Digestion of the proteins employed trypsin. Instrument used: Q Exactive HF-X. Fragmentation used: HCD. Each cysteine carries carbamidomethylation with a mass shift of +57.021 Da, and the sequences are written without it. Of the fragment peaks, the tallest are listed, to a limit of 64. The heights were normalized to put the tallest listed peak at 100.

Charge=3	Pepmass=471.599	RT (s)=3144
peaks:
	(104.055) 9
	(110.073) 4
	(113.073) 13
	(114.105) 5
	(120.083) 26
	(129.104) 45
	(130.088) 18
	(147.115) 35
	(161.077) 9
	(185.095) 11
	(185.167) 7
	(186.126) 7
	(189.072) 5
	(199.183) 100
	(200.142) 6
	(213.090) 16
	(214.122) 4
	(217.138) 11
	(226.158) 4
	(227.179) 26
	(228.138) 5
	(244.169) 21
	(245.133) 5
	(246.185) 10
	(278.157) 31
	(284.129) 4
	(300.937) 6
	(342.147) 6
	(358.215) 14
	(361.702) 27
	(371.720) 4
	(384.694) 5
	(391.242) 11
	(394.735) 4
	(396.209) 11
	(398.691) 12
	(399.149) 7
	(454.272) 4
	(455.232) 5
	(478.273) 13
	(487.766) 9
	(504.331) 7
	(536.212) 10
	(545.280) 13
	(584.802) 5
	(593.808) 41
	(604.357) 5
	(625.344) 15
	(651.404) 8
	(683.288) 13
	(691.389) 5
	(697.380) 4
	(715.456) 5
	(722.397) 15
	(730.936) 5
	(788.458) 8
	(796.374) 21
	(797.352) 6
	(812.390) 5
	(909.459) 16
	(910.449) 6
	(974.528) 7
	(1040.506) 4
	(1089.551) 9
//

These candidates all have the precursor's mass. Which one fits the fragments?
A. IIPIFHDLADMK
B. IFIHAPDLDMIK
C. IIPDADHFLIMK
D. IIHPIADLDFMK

Answer: C

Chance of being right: 99%
Assignments: imm. M at 104.055, imm. H at 110.073, imm. F at 120.083, y1-H2O at 129.104, y1-NH3 at 130.088, y1 at 147.115, internal-PD-CO at 185.095, a2 at 199.183, internal-PD at 213.090, internal-IM-CO at 217.138, b2 at 227.179, internal-IM at 245.133, y2 at 278.157, internal-PDA at 284.129, y3 at 391.242, y6 2+ at 394.735, y10 3+ at 396.209, b8 2+ at 455.232, y8 2+ at 487.766, y4 at 504.331, y9 2+ at 545.280, y10-H2O 2+ at 584.802, y10 2+ at 593.808, y5 at 651.404, internal-PDADHF at 683.288, y6 at 788.458, b8 at 909.459, y8 at 974.528, y9 at 1089.551